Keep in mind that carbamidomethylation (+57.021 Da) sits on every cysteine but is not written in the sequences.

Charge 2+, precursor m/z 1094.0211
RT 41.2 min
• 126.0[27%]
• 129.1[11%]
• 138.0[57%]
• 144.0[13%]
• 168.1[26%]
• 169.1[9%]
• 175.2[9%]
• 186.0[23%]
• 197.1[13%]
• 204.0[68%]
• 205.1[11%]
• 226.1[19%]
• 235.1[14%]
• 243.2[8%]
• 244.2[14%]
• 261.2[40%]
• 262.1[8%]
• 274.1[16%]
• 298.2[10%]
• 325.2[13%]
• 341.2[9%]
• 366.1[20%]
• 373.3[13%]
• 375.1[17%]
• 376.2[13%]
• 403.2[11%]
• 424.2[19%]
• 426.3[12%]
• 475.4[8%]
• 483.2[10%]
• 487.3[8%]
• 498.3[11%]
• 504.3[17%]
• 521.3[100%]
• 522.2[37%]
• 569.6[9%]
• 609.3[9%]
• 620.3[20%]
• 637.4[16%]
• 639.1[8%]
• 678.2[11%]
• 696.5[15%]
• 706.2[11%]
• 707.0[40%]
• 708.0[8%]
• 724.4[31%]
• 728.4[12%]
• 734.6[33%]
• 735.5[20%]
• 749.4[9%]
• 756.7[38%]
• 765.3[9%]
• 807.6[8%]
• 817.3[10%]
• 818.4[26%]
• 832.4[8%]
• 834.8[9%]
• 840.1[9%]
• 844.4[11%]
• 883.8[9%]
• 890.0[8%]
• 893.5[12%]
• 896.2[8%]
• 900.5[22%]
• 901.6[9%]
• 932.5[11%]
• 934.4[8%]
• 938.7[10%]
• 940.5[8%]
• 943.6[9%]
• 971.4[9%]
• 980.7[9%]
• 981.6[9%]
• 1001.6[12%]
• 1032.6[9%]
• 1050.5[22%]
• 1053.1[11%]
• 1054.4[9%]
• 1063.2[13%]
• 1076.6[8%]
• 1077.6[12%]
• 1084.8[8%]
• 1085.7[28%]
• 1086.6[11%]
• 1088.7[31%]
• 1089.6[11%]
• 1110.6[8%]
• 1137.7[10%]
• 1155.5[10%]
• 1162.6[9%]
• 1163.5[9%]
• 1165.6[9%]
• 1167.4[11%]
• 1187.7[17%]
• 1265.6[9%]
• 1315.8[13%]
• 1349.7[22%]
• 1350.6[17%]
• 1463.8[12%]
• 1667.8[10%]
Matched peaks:
261.2  y(2)+ +NK
424.2  y(3)+ +Y
521.3  y(4)+ +P
620.3  y(5)+ +V
749.4  y(6)+ +Q(+0.98)
1463.8  y(12)+
844.4  y(14)++ +HS
1050.5  y(18)++
175.2  b(2)+ +SS
403.2  b(4)+ +NN
724.4  b(7)+ +PHS
934.4  b(9)+ +PI
1162.6  b(11)+ +VE
129.1  y(1)-H2O+
243.2  y(2)-H2O+
1349.7  y(11)-NH3+
483.2  b(5)-NH3+
706.2  b(7)-H2O+
375.1  a(4)+
609.3  a(6)+
522.2  y(4)+ iso1
1350.6  y(11)-NH3+ iso1
Rank 1: SSNNPHSPIVEEFQ(+0.98)VPYNK (0.98)
Modified residues: deamidation on Q14 | Formula: C97H143N25O33 | Theoretical neutral mass: 2186.0280 Da | Bond coverage: 12 of 18 | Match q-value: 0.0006 | Species: Homo sapiens | Order not shown by the fragments: H6-S7, P8-I9, V10-E11, E12-F13, N18-K19

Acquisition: Species: Homo sapiens. Conditions of this sample: material: cerebrospinal fluid; clinical group: non-pregnant. Digested with trypsin. The fragmentation method was HCD, and the measurements were made on Orbitrap Fusion Lumos. Low-resolution MS/MS; allow 0.5 m/z on fragment masses.